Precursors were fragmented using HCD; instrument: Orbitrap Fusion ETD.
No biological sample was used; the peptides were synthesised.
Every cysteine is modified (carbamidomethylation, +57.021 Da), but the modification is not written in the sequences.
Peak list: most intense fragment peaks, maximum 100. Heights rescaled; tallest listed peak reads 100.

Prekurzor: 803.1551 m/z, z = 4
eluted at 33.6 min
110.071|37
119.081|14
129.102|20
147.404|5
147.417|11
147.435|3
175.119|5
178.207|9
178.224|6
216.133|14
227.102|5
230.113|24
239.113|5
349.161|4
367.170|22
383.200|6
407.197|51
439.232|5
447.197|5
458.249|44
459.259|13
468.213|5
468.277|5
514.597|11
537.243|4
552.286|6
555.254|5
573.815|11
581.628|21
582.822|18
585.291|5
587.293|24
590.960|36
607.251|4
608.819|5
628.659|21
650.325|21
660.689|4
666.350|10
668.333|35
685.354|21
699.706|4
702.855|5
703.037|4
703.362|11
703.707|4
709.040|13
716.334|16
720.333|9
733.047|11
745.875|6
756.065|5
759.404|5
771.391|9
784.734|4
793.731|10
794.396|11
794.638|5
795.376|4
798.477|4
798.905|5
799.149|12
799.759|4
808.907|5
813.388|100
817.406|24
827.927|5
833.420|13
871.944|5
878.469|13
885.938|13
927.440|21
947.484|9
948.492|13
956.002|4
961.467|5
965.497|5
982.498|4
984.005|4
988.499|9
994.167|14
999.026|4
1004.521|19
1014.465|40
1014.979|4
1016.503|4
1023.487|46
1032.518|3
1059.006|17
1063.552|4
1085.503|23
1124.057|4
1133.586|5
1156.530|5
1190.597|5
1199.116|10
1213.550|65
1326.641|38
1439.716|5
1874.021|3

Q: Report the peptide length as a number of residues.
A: Peptide length = 29 residues.

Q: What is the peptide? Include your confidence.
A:
  TQHTSLPLSKAPENEHLLGAASNPEEPWR | very strong, 99%

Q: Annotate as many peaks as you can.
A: y1+ 175.119 | y3+ 458.249 | y4+ 587.293 | y5+ 716.334 | y6+ 813.388 | y6++ 407.197 | y7+ 927.440 | y8+ 1014.465 | y9+ 1085.503 | y10+ 1156.530 | y11+ 1213.550 | y12+ 1326.641 | y13+ 1439.716 | y18++ 1023.487 | y19++ 1059.006 | y26+++ 948.492 | y27+++ 994.167 | y27++++ 745.875 | b2+ 230.113 | b3+ 367.170 | b4+ 468.213 | b5+ 555.254 | b6+ 668.333 | b7++ 383.200 | b8+ 878.469 | b9+ 965.497 | b11++ 582.822 | b15++ 817.406 | b16++ 885.938 | b16+++ 590.960 | b17+++ 628.659 | b18++ 999.026 | b18+++ 666.350 | b19+++ 685.354 | b20+++ 709.040 | b23++ 1199.116 | y6-H2O+ 795.376 | y18-NH3++ 1014.979 | b3-H2O+ 349.161 | b5-H2O+ 537.243 | b9-H2O+ 947.484 | b11-H2O++ 573.815 | b15-NH3++ 808.907 | b22-NH3++ 1133.586 | b23-NH3++ 1190.597 | precursor-NH3++++ 798.905 | internal SK 216.133 | internal PE 227.102 | internal HT 239.113 | internal HTSL 439.232 | internal PENEH 607.251 | internal PENEHL 720.333 | H immonium 110.071 | y3+ isotope 459.259 | precursor-NH3++++ isotope 799.149